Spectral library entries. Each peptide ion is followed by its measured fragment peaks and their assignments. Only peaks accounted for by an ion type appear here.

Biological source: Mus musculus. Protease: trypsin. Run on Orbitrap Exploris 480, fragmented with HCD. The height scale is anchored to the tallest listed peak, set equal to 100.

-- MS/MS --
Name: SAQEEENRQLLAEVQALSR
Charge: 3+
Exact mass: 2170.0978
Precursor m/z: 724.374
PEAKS
159.077   15 <b2> | 175.119   28 <y1>
574.332   42 <y5> | 593.284   18 <b10 2+>
673.396   47 <y6> | 802.448   45 <y7>
813.946   23 <y14 2+> | 873.477   100 <y8>
878.475   45 <y15 2+> | 942.995   55 <y16 2+>
986.561   45 <y9> | 998.512   17 <y17-NH3 2+>
1007.031   21 <y17 2+> | 1007.527   33 <y17 2+ M+1>
Confidence in the match: 99%

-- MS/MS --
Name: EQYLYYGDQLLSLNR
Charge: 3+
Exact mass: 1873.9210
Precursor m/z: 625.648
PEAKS
175.119   14 <y1> | 240.096   12 <b2-H2O>
258.108   9 <b2> | 272.137   12 <y2-NH3>
289.161   14 <y2> | 403.161   27 <b3-H2O>
421.173   23 <b3> | 489.278   78 <y4>
602.363   100 <y5> | 715.451   31 <y6>
1015.539   14 <y9>
Confidence in the match: 99%

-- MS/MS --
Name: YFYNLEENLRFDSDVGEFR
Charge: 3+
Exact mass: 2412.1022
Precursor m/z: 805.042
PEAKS
175.120   12 <y1> | 259.093   6 <internal EE>
278.114   8 <internal YN> | 283.144   96 <a2>
311.140   34 <b2> | 322.186   17 <y2>
607.321   34 <y5> | 727.851   13 <y12 2+>
792.381   19 <y13 2+> | 809.375   14 <y7>
848.398   8 <y14-NH3 2+> | 856.896   30 <y14 2+>
904.426   7 <y15-H2O 2+> | 913.446   27 <y15 2+>
924.410   7 <y8> | 961.949   9 <y16-NH3 2+>
970.458   40 <y16 2+> | 1052.000   100 <y17 2+>
Confidence in the match: 99%